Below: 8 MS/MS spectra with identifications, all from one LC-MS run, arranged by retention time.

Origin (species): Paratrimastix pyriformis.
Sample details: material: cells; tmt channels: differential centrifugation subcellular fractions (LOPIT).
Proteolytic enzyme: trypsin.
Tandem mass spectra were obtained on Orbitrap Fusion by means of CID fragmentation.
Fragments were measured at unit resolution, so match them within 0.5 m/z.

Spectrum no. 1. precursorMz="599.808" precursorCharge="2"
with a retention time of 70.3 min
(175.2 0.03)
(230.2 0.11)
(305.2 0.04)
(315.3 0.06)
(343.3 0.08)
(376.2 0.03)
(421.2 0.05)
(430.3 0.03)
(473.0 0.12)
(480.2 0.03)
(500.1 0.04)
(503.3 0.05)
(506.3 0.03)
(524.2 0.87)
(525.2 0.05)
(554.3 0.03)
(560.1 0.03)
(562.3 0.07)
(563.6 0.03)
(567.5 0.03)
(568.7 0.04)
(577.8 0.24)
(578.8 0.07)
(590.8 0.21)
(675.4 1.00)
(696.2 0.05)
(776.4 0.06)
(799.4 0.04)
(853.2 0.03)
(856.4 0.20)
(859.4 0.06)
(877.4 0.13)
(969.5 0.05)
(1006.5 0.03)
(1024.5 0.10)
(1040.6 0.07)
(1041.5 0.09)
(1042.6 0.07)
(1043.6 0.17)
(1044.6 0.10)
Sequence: (+229.16)-LC(+57.02)GN(+0.98)TTFR (0.99)
Intensity explained: 66%; Backbone bonds with an ion: 6 of 7
Matched peaks:
(175.2 0.03) = y1
(230.2 0.11) = unassigned
(305.2 0.04) = y2-NH3
(315.3 0.06) = a1
(343.3 0.08) = b1
(376.2 0.03) = unassigned
(421.2 0.05) = unassigned
(430.3 0.03) = unassigned
(473.0 0.12) = unassigned
(480.2 0.03) = unassigned
(500.1 0.04) = unassigned
(503.3 0.05) = b2
(506.3 0.03) = y4-H2O
(524.2 0.87) = y4
(525.2 0.05) = y4 isotope
(554.3 0.03) = unassigned
(560.1 0.03) = unassigned
(562.3 0.07) = unassigned
(563.6 0.03) = unassigned
(567.5 0.03) = unassigned
(568.7 0.04) = unassigned
(577.8 0.24) = unassigned
(578.8 0.07) = unassigned
(590.8 0.21) = precursor-H2O++
(675.4 1.00) = b4
(696.2 0.05) = y6
(776.4 0.06) = b5
(799.4 0.04) = unassigned
(853.2 0.03) = unassigned
(856.4 0.20) = y7
(859.4 0.06) = b6-H2O
(877.4 0.13) = b6
(969.5 0.05) = unassigned
(1006.5 0.03) = b7-H2O
(1024.5 0.10) = b7
(1040.6 0.07) = unassigned
(1041.5 0.09) = unassigned
(1042.6 0.07) = unassigned
(1043.6 0.17) = unassigned
(1044.6 0.10) = unassigned

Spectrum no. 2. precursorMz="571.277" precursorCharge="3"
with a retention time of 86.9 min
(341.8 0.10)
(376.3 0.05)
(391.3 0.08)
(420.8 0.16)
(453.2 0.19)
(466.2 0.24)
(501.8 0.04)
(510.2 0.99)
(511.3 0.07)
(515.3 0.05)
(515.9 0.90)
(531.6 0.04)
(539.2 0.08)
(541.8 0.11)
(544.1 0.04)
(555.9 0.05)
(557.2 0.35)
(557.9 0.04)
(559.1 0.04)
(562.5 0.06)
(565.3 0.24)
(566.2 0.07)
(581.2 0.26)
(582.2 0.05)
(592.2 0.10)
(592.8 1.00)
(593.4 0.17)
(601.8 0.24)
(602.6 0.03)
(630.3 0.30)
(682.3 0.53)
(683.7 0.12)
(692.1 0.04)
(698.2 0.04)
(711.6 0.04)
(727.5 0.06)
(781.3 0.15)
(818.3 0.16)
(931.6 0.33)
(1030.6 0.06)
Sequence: (+229.16)-PDDTC(+57.02)LVTAGYDR (0.99)
Intensity explained: 78%; Backbone bonds with an ion: 7 of 12
Matched peaks:
(341.8 0.10) = y6++
(376.3 0.05) = unassigned
(391.3 0.08) = y7++
(420.8 0.16) = unassigned
(453.2 0.19) = y3
(466.2 0.24) = b6++
(501.8 0.04) = unassigned
(510.2 0.99) = y4
(511.3 0.07) = y4 isotope
(515.3 0.05) = unassigned
(515.9 0.90) = b7++
(531.6 0.04) = unassigned
(539.2 0.08) = b3-H2O
(541.8 0.11) = unassigned
(544.1 0.04) = unassigned
(555.9 0.05) = unassigned
(557.2 0.35) = b3
(557.9 0.04) = unassigned
(559.1 0.04) = unassigned
(562.5 0.06) = unassigned
(565.3 0.24) = precursor-H2O+++
(566.2 0.07) = unassigned
(581.2 0.26) = y5
(582.2 0.05) = y5 isotope
(592.2 0.10) = unassigned
(592.8 1.00) = b9-H2O++
(593.4 0.17) = unassigned
(601.8 0.24) = b9++
(602.6 0.03) = unassigned
(630.3 0.30) = b10++ or a4
(682.3 0.53) = y6
(683.7 0.12) = unassigned
(692.1 0.04) = unassigned
(698.2 0.04) = unassigned
(711.6 0.04) = unassigned
(727.5 0.06) = unassigned
(781.3 0.15) = y7
(818.3 0.16) = b5
(931.6 0.33) = unassigned
(1030.6 0.06) = b7

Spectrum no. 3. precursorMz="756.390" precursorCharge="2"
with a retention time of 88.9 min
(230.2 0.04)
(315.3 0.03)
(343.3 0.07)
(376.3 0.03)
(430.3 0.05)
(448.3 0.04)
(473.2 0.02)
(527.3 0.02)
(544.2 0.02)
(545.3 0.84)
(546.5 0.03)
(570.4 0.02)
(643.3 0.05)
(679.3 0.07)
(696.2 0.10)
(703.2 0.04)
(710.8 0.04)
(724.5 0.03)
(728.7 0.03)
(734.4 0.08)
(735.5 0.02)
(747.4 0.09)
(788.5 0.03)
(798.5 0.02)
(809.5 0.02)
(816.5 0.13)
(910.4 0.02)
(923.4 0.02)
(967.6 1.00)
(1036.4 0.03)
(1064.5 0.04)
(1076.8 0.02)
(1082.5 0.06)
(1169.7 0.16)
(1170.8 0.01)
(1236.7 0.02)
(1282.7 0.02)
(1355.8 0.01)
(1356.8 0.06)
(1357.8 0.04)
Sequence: (+229.16)-LSN(+0.98)GTIPYC(+57.02)TR (0.99)
Intensity explained: 81%; Backbone bonds with an ion: 6 of 10
Matched peaks:
(230.2 0.04) = unassigned
(315.3 0.03) = a1
(343.3 0.07) = b1
(376.3 0.03) = unassigned
(430.3 0.05) = b2
(448.3 0.04) = unassigned
(473.2 0.02) = unassigned
(527.3 0.02) = b3-H2O
(544.2 0.02) = unassigned
(545.3 0.84) = b3
(546.5 0.03) = b3 isotope
(570.4 0.02) = unassigned
(643.3 0.05) = unassigned
(679.3 0.07) = y5-NH3
(696.2 0.10) = y5
(703.2 0.04) = unassigned
(710.8 0.04) = unassigned
(724.5 0.03) = unassigned
(728.7 0.03) = unassigned
(734.4 0.08) = unassigned
(735.5 0.02) = unassigned
(747.4 0.09) = precursor-H2O++
(788.5 0.03) = a6
(798.5 0.02) = b6-H2O
(809.5 0.02) = y6
(816.5 0.13) = b6
(910.4 0.02) = unassigned
(923.4 0.02) = unassigned
(967.6 1.00) = y8
(1036.4 0.03) = unassigned
(1064.5 0.04) = y9-H2O
(1076.8 0.02) = unassigned
(1082.5 0.06) = y9
(1169.7 0.16) = y10
(1170.8 0.01) = y10 isotope
(1236.7 0.02) = b9
(1282.7 0.02) = unassigned
(1355.8 0.01) = unassigned
(1356.8 0.06) = unassigned
(1357.8 0.04) = unassigned

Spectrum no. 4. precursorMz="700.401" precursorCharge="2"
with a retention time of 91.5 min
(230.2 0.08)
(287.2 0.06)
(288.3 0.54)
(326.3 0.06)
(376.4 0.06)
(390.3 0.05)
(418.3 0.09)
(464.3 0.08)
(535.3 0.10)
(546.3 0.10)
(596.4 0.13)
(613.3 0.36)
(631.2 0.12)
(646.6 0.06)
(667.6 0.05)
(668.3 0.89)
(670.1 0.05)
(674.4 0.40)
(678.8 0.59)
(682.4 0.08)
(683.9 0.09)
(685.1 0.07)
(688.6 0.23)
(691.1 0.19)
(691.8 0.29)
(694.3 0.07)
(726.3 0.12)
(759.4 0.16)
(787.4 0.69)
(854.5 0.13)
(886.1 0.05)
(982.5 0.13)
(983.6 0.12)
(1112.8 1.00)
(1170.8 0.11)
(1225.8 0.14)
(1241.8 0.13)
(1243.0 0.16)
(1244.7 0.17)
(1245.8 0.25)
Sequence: (+229.16)-GMQQIPVQ(+0.98)IR (0.99)
Intensity explained: 52%; Backbone bonds with an ion: 8 of 9
Matched peaks:
(230.2 0.08) = unassigned
(287.2 0.06) = b1
(288.3 0.54) = y2
(326.3 0.06) = unassigned
(376.4 0.06) = unassigned
(390.3 0.05) = a2
(418.3 0.09) = b2
(464.3 0.08) = unassigned
(535.3 0.10) = unassigned
(546.3 0.10) = b3
(596.4 0.13) = y5-NH3
(613.3 0.36) = y5
(631.2 0.12) = unassigned
(646.6 0.06) = unassigned
(667.6 0.05) = unassigned
(668.3 0.89) = unassigned
(670.1 0.05) = unassigned
(674.4 0.40) = b4
(678.8 0.59) = unassigned
(682.4 0.08) = unassigned
(683.9 0.09) = unassigned
(685.1 0.07) = unassigned
(688.6 0.23) = unassigned
(691.1 0.19) = precursor-H2O++
(691.8 0.29) = unassigned
(694.3 0.07) = unassigned
(726.3 0.12) = unassigned
(759.4 0.16) = a5
(787.4 0.69) = b5
(854.5 0.13) = y7
(886.1 0.05) = unassigned
(982.5 0.13) = y8
(983.6 0.12) = b7
(1112.8 1.00) = b8
(1170.8 0.11) = unassigned
(1225.8 0.14) = b9
(1241.8 0.13) = unassigned
(1243.0 0.16) = unassigned
(1244.7 0.17) = unassigned
(1245.8 0.25) = unassigned

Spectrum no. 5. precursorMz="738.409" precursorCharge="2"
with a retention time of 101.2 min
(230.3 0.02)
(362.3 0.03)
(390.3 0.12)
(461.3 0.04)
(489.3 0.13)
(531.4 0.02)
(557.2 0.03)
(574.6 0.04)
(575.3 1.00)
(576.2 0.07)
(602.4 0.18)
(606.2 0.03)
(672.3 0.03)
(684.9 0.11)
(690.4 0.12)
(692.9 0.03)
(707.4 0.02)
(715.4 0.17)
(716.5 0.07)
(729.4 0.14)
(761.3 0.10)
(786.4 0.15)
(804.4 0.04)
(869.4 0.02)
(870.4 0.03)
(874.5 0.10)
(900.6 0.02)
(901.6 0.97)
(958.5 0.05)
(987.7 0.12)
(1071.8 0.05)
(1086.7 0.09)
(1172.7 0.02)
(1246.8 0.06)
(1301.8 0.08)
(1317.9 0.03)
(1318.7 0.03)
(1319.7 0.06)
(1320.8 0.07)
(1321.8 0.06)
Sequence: (+229.16)-C(+57.02)VLLAN(+0.98)GLTER (0.99)
Intensity explained: 85%; Backbone bonds with an ion: 10 of 10
Matched peaks:
(230.3 0.02) = unassigned
(362.3 0.03) = a1
(390.3 0.12) = b1
(461.3 0.04) = a2
(489.3 0.13) = b2
(531.4 0.02) = unassigned
(557.2 0.03) = y5-H2O
(574.6 0.04) = unassigned
(575.3 1.00) = y5
(576.2 0.07) = y5 isotope
(602.4 0.18) = b3
(606.2 0.03) = unassigned
(672.3 0.03) = y6-H2O
(684.9 0.11) = unassigned
(690.4 0.12) = y6
(692.9 0.03) = unassigned
(707.4 0.02) = unassigned
(715.4 0.17) = b4
(716.5 0.07) = b4 isotope
(729.4 0.14) = precursor-H2O++
(761.3 0.10) = y7
(786.4 0.15) = b5
(804.4 0.04) = unassigned
(869.4 0.02) = unassigned
(870.4 0.03) = unassigned
(874.5 0.10) = y8
(900.6 0.02) = unassigned
(901.6 0.97) = b6
(958.5 0.05) = b7
(987.7 0.12) = y9
(1071.8 0.05) = b8
(1086.7 0.09) = y10
(1172.7 0.02) = b9
(1246.8 0.06) = unassigned
(1301.8 0.08) = b10
(1317.9 0.03) = unassigned
(1318.7 0.03) = unassigned
(1319.7 0.06) = unassigned
(1320.8 0.07) = unassigned
(1321.8 0.06) = unassigned

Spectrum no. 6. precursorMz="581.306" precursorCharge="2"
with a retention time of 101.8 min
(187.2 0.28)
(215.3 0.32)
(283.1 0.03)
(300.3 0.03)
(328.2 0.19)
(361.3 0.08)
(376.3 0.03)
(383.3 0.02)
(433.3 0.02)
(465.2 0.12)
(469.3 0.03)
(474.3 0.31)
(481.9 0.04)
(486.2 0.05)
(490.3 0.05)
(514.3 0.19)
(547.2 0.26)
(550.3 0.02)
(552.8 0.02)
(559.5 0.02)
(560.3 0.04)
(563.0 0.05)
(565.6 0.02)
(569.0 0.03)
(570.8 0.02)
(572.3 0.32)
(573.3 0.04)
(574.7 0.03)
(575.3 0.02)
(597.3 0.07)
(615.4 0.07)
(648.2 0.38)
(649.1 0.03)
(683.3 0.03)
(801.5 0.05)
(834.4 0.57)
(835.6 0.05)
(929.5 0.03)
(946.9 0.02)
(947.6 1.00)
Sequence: TILWTGEWR (0.99)
Intensity explained: 87%; Backbone bonds with an ion: 6 of 8
Matched peaks:
(187.2 0.28) = a2
(215.3 0.32) = b2
(283.1 0.03) = unassigned
(300.3 0.03) = a3
(328.2 0.19) = b3
(361.3 0.08) = y2
(376.3 0.03) = unassigned
(383.3 0.02) = unassigned
(433.3 0.02) = unassigned
(465.2 0.12) = y7-H2O++
(469.3 0.03) = unassigned
(474.3 0.31) = y7++
(481.9 0.04) = unassigned
(486.2 0.05) = unassigned
(490.3 0.05) = y3
(514.3 0.19) = b4
(547.2 0.26) = y4
(550.3 0.02) = unassigned
(552.8 0.02) = unassigned
(559.5 0.02) = unassigned
(560.3 0.04) = unassigned
(563.0 0.05) = unassigned
(565.6 0.02) = unassigned
(569.0 0.03) = unassigned
(570.8 0.02) = unassigned
(572.3 0.32) = precursor-H2O++
(573.3 0.04) = unassigned
(574.7 0.03) = unassigned
(575.3 0.02) = unassigned
(597.3 0.07) = b5-H2O
(615.4 0.07) = b5
(648.2 0.38) = y5
(649.1 0.03) = y5 isotope
(683.3 0.03) = unassigned
(801.5 0.05) = b7
(834.4 0.57) = y6
(835.6 0.05) = unassigned
(929.5 0.03) = y7-H2O
(946.9 0.02) = unassigned
(947.6 1.00) = y7

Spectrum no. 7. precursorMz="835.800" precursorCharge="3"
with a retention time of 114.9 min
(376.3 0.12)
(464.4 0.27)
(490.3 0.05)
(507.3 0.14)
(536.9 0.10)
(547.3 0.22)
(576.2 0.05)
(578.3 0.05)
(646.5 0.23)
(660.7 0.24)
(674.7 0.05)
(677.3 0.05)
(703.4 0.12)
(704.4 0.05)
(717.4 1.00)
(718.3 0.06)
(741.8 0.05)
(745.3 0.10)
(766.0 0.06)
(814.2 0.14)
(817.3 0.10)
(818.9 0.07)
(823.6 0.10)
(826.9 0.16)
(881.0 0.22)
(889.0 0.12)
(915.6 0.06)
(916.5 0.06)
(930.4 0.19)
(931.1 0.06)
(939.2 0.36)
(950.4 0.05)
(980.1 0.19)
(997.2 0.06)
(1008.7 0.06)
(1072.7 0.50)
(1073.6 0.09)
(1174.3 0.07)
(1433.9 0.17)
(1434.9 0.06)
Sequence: (+229.16)-Q(+0.98)K(+229.16)PDTC(+57.02)MIPMVVVGNK(+229.16) (0.90)
Intensity explained: 57%; Backbone bonds with an ion: 7 of 15
Matched peaks:
(376.3 0.12) = y1
(464.4 0.27) = unassigned
(490.3 0.05) = y2
(507.3 0.14) = unassigned
(536.9 0.10) = y8++
(547.3 0.22) = y3
(576.2 0.05) = unassigned
(578.3 0.05) = unassigned
(646.5 0.23) = y4
(660.7 0.24) = unassigned
(674.7 0.05) = unassigned
(677.3 0.05) = unassigned
(703.4 0.12) = unassigned
(704.4 0.05) = unassigned
(717.4 1.00) = b8++
(718.3 0.06) = unassigned
(741.8 0.05) = unassigned
(745.3 0.10) = y5
(766.0 0.06) = b9++
(814.2 0.14) = unassigned
(817.3 0.10) = unassigned
(818.9 0.07) = unassigned
(823.6 0.10) = unassigned
(826.9 0.16) = unassigned
(881.0 0.22) = b11++
(889.0 0.12) = unassigned
(915.6 0.06) = unassigned
(916.5 0.06) = unassigned
(930.4 0.19) = b12++
(931.1 0.06) = unassigned
(939.2 0.36) = unassigned
(950.4 0.05) = unassigned
(980.1 0.19) = b13++
(997.2 0.06) = unassigned
(1008.7 0.06) = b14++
(1072.7 0.50) = y8
(1073.6 0.09) = y8 isotope
(1174.3 0.07) = unassigned
(1433.9 0.17) = b8
(1434.9 0.06) = b8 isotope

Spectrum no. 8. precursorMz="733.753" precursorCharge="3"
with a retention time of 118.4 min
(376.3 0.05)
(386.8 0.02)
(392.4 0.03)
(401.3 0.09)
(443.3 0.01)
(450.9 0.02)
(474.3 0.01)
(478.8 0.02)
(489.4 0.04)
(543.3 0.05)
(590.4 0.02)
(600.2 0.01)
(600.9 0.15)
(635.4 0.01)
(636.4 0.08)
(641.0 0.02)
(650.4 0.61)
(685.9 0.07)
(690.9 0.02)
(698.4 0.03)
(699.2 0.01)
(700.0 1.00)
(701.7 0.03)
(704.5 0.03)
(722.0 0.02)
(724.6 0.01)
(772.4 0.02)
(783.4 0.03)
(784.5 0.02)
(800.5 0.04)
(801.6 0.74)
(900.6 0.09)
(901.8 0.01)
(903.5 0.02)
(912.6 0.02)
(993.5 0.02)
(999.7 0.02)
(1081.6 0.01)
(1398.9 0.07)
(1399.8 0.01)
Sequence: (+229.16)-EYLHLAEN(+0.98)VVPNTLK(+229.16) (0.98)
Intensity explained: 85%; Backbone bonds with an ion: 11 of 14
Matched peaks:
(376.3 0.05) = y1
(386.8 0.02) = b4++
(392.4 0.03) = unassigned
(401.3 0.09) = y5++
(443.3 0.01) = unassigned
(450.9 0.02) = y6++
(474.3 0.01) = unassigned
(478.8 0.02) = b6++
(489.4 0.04) = y2
(543.3 0.05) = b7++
(590.4 0.02) = y3
(600.2 0.01) = unassigned
(600.9 0.15) = b8++
(635.4 0.01) = b3
(636.4 0.08) = unassigned
(641.0 0.02) = unassigned
(650.4 0.61) = b9++
(685.9 0.07) = unassigned
(690.9 0.02) = unassigned
(698.4 0.03) = unassigned
(699.2 0.01) = unassigned
(700.0 1.00) = b10++
(701.7 0.03) = unassigned
(704.5 0.03) = y4
(722.0 0.02) = unassigned
(724.6 0.01) = unassigned
(772.4 0.02) = unassigned
(783.4 0.03) = unassigned
(784.5 0.02) = unassigned
(800.5 0.04) = unassigned
(801.6 0.74) = y5
(900.6 0.09) = y6
(901.8 0.01) = unassigned
(903.5 0.02) = b14-H2O++
(912.6 0.02) = unassigned
(993.5 0.02) = unassigned
(999.7 0.02) = y7
(1081.6 0.01) = unassigned
(1398.9 0.07) = b10
(1399.8 0.01) = b10 isotope